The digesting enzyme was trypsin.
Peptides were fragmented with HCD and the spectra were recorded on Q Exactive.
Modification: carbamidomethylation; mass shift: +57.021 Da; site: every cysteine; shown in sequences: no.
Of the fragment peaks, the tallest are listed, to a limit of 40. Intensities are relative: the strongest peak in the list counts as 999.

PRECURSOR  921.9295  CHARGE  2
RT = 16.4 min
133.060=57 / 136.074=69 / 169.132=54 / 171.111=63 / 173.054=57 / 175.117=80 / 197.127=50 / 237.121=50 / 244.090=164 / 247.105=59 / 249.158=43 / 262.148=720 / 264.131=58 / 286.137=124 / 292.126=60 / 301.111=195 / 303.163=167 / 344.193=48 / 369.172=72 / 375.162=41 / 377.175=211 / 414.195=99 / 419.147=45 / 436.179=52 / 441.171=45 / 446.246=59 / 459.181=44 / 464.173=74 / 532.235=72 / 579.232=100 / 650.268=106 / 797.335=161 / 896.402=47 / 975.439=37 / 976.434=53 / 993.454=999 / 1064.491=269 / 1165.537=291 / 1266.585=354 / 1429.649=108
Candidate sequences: no peptide assigned